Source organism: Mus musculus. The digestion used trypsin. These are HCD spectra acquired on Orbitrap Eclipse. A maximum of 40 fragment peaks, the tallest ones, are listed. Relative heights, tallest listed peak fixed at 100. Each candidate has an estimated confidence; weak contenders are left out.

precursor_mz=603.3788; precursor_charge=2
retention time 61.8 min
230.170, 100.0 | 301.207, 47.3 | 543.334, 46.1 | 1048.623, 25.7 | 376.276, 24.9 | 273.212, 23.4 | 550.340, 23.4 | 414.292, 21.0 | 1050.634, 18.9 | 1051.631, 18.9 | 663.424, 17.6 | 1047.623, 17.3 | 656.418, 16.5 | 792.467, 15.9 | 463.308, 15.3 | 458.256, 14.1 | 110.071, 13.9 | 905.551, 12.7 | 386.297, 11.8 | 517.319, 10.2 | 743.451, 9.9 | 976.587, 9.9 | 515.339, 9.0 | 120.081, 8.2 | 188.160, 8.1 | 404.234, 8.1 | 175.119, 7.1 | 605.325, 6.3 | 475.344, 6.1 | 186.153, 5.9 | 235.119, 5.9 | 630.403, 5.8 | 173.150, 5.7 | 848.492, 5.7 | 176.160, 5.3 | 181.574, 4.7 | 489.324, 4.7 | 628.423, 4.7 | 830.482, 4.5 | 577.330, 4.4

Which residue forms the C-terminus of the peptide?
Lysine (K)

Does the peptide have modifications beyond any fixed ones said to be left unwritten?
Modified: yes (a TMT 6/10/11-plex tag on the N-terminus and a TMT 6/10/11-plex tag on K7).

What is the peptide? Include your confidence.
[TMT6plex]-AIELSSK[TMT6plex] (95%)

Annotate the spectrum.
376.276 → y1+
463.308 → y2+
550.340 → y3+
663.424 → y4+
792.467 → y5+
905.551 → y6+
301.207 → b1+
414.292 → b2+
543.334 → b3+
656.418 → b4+
743.451 → b5+
830.482 → b6+
273.212 → a1+
386.297 → a2+
515.339 → a3+
628.423 → a4+
230.170 → whole tag

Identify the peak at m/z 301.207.
Peak m/z 301.207 -> b1+: the first residue (A), charge 1+.

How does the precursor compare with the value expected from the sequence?
The m/z calculates to 603.3789, so the error is -0.2 ppm.

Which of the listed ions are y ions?
y1, y2, y3, y4, y5 and y6.

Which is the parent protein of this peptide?
Syntaxin-binding protein 5 (Stxbp5, Q8K400), residues 187 to 193 (shared; other genes: 2).